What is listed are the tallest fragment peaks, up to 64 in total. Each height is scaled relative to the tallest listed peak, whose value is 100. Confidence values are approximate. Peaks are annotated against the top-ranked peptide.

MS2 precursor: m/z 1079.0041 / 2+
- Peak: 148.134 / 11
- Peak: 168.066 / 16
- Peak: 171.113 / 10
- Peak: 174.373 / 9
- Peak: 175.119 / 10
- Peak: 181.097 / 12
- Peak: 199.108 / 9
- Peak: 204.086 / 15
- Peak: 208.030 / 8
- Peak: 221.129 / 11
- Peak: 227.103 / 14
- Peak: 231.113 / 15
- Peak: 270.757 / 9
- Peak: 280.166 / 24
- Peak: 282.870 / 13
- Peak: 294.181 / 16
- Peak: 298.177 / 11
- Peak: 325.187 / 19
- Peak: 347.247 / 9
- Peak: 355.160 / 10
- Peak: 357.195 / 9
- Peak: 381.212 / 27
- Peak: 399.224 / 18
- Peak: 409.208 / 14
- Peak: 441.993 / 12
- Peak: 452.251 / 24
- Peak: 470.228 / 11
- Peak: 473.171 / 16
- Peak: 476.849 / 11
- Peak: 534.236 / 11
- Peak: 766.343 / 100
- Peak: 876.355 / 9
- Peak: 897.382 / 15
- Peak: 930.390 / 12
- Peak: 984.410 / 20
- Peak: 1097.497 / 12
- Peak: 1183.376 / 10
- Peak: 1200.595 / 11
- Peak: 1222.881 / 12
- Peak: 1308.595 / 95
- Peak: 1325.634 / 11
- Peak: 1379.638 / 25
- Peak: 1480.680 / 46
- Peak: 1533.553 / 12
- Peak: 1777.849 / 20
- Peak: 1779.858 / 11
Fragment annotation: internal PT-CO 171.113 | internal PT-H2O 181.097 | internal PT 199.108 | a2 221.129 | internal PE 227.103 | b2-H2O 231.113 | internal PTV-H2O 280.166 | y2 294.181 | internal PTV 298.177 | internal PNI 325.187 | internal PTVT 399.224 | y3 409.208 | internal PEMD 473.171 | y6 766.343 | y7 897.382 | y8 984.410 | y9 1097.497 | y11 1308.595 | y12 1379.638 | y13 1480.680 | y16 1777.849
Peptide candidates:
  FTMPTVTAPNISMPEMDFK [0.99]
PTMs: none | Theoretical neutral mass: 2155.9992 Da | Matched intensity: 63% | Bond coverage: 10 of 18 | Source protein: AHNAK nucleoprotein (AHNAK, A0A671VWS5) | Protein positions: 1562-1580 | Observed mass: 2155.994 Da

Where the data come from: Organism(s): Sparus aurata. Conditions of this sample: material: skin mucus; treatment: hypoxia. Protease for the digest: trypsin. For these measurements the instrument was Q Exactive.